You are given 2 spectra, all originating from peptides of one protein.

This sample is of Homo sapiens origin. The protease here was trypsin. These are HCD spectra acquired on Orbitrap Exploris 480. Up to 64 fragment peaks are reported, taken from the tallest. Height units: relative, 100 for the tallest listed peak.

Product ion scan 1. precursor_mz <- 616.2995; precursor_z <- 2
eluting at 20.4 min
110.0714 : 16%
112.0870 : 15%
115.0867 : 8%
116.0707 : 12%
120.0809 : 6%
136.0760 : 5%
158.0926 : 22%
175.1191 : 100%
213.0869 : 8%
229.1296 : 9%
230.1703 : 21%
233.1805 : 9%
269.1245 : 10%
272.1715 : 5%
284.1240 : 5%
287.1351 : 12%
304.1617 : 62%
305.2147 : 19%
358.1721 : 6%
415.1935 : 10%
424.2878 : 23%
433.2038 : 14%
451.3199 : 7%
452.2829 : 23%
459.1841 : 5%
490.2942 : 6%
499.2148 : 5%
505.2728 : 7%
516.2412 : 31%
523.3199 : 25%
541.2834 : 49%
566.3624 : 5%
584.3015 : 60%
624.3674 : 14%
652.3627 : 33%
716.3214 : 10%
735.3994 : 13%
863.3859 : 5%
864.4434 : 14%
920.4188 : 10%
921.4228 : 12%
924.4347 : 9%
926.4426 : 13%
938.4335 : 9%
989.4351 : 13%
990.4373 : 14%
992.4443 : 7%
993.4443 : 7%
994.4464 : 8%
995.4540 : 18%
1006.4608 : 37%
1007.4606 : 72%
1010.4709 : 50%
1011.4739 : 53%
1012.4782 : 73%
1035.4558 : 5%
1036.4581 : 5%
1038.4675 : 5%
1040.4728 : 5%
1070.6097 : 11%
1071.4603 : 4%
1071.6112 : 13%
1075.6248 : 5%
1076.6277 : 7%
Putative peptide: (tmtpro)-FAEM(ox)EER (near certain, 99%)
Explained peaks: [(112.09, "imm(R-17)"), (120.08, "imm(F)"), (158.09, "y(1)-17"), (175.12, "y(1)"), (287.14, "y(2)-17"), (304.16, "y(2)"), (305.21, "whole tag"), (415.19, "y(3)-18"), (424.29, "a(1)"), (433.20, "y(3)"), (452.28, "b(1)"), (516.24, "y(4)-64"), (523.32, "b(2)"), (584.30, "precursor-64(2+)"), (624.37, "a(3)"), (652.36, "b(3)"), (716.32, "y(6)-64"), (735.40, "b(4)-64"), (864.44, "b(5)-64")]

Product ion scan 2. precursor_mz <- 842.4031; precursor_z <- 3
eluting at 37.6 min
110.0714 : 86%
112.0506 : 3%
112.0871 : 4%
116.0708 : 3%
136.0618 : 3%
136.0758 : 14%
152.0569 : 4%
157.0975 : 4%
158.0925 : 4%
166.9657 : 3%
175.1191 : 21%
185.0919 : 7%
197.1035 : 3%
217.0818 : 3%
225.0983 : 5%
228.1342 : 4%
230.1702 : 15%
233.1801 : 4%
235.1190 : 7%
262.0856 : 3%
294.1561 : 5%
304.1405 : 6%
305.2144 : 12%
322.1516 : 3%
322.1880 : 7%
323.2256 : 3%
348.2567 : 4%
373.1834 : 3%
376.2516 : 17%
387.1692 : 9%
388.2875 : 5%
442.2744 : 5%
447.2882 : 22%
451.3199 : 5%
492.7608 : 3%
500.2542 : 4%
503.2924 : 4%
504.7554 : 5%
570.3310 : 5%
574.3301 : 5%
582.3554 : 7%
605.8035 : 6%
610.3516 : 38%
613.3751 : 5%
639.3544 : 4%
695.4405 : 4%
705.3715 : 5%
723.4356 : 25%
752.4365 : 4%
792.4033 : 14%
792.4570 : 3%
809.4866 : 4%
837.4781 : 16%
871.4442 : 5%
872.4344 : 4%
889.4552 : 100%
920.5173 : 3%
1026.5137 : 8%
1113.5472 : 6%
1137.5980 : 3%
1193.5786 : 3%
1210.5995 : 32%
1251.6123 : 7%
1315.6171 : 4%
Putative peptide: (tmtpro)-AAYLNM(ox)SEDPSHPSMALNTR (near certain, 99%)
Explained peaks: [(110.07, "imm(H)"), (112.09, "imm(R-17)"), (136.08, "imm(Y)"), (157.10, "int. PS-28"), (158.09, "y(1)-17"), (175.12, "y(1)"), (185.09, "int. PS"), (197.10, "int. SH-28"), (217.08, "int. SE"), (225.10, "int. SH"), (228.13, "int. LN"), (235.12, "int. HP"), (262.09, "int. NM(ox)"), (304.14, "int. PSH-18"), (305.21, "whole tag"), (322.15, "int. PSH"), (348.26, "a(1)"), (373.18, "y(3)-17"), (376.25, "b(1)"), (387.17, "int. PSMA"), (447.29, "b(2)"), (500.25, "int. PSMAL"), (503.29, "y(4)"), (504.76, "y(9)-18(2+)"), (574.33, "y(5)"), (582.36, "a(3)"), (605.80, "y(11)(2+)"), (610.35, "b(3)"), (695.44, "a(4)"), (705.37, "y(6)"), (723.44, "b(4)"), (792.40, "y(7)"), (809.49, "a(5)"), (837.48, "b(5)"), (871.44, "y(8)-18"), (872.43, "y(8)-17"), (889.46, "y(8)"), (920.52, "b(6)-64"), (1026.51, "y(9)"), (1113.55, "y(10)"), (1193.58, "y(11)-17"), (1210.60, "y(11)"), (1251.61, "b(9)-64"), (1315.62, "b(9)")]

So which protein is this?
Chromodomain-helicase-DNA-binding protein 4 (CHD4, Q14839).